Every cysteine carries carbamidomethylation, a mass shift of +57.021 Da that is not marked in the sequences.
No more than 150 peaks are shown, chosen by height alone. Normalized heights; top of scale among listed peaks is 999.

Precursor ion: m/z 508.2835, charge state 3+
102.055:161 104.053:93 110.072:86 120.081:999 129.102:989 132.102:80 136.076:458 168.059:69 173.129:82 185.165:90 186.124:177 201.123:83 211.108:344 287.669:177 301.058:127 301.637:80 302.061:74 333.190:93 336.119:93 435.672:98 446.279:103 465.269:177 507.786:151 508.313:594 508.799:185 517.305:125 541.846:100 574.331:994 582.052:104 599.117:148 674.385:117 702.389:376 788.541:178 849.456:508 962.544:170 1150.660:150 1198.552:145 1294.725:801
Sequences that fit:
- (ac)-SVFGKLFGAGGGKAGK 90%
Calculated mass: 1521.8304 Da
Intensity explained: 67%
Cleavages seen: 7 of 15
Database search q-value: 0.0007
Protein match: Charged multivesicular body protein 4b (Chmp4b, Q9D8B3)
Species: Mus musculus
Residues the ladder does not order: F3-K5, G8-A9, G11-K16
Marked peaks: 102.06 is a1; 120.08 is immonium F; 129.10 is y1-H2O; 186.12 is y2-H2O; 201.12 is a2; 211.11 is b2-H2O; 287.67 is y7 2+; 333.19 is int FGK; 446.28 is int FGKL; 465.27 is y15 3+; 517.31 is y6; 574.33 is y7; 674.39 is b6; 702.39 is y9; 849.46 is y10; 962.54 is y11; 1294.73 is y14

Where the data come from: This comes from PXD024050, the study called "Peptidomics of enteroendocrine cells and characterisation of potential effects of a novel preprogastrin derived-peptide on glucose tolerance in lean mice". This one is from Mus musculus. Which protease was used? None; the peptides were measured undigested. Data acquired on Q Exactive.